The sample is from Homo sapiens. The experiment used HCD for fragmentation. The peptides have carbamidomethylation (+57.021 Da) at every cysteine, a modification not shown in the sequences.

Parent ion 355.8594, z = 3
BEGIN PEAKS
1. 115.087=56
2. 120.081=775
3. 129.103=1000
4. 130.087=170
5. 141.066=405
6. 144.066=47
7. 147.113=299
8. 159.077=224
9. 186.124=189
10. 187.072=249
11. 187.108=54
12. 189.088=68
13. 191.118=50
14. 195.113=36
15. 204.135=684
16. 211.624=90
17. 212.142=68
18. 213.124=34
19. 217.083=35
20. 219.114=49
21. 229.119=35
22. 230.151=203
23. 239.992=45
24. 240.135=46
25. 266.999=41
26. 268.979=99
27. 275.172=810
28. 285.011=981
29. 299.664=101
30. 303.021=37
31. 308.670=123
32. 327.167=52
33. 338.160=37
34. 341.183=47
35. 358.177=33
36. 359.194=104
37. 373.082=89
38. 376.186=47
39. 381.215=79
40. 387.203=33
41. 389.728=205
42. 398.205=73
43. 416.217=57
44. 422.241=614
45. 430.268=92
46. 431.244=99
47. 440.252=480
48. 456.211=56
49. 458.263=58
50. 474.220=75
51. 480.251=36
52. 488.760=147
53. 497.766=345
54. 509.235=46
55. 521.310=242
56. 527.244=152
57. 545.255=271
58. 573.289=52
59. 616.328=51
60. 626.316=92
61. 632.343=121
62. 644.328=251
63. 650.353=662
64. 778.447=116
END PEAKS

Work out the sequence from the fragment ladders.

Charge 3+ and m/z 355.8594 put the neutral mass of the precursor at 1064.556 Da.

y ions, from the C-terminus, starting at water plus a proton (19.018):
y1 147.113: +128.095 = K
y2 204.135: +57.022 = G
y3 275.172: +71.037 = A
y4 422.241: +147.069 = F
y5 521.310: +99.069 = V
y6 650.353: +129.043 = E
y7 778.447: +128.094 = K
Subtract the last y ion from the whole peptide (MH+): 287.12 = a gap (could be T + W, in either order)

b series | from N-terminus | start H+ (1.007):
b? 187.072: +186.065 = a gap (could be W, or A + D, or E + G, in either order)
b? 416.217: +229.145 = a gap (could be K + T, in either order)
b? 545.255: +129.038 = E
b? 644.328: +99.073 = V

From b 187.072, y 778.447 and the neutral mass: 101.05 = T

Result: <gap 186.065>TKEVFAGK, incomplete where a mass is shown.

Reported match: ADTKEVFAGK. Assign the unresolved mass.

186.065: AD, 186.064 by calculation
Whole peptide: calculated 1064.550 Da, measured 1064.556.

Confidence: 99%
Peak labels: imm F 120.081, y1-H2O 129.103, y1-NH3 130.087, y1 147.113, a2 159.077, y2-H2O 186.124, b2 187.072, y2-NH3 187.108, DT-CO internal 189.088, FA-CO internal 191.118, y2 204.135, y4++ 211.624, TK-H2O internal 212.142, DT internal 217.083, FA internal 219.114, EV internal 229.119, TK internal 230.151, y3 275.172, TKE-H2O internal 341.183, EVF-H2O internal 358.177, TKE internal 359.194, EVF internal 376.186, y7-NH3++ 381.215, y7++ 389.728, b4-H2O 398.205, b4 416.217, y4 422.241, y8-H2O++ 431.244, y8++ 440.252, TKEV internal 458.263, DTKE internal 474.220, y9-H2O++ 488.760, y9++ 497.766, y5 521.310, b5-H2O 527.244, b5 545.255, a6 616.328, b6-H2O 626.316, y6-H2O 632.343, b6 644.328, y6 650.353, y7 778.447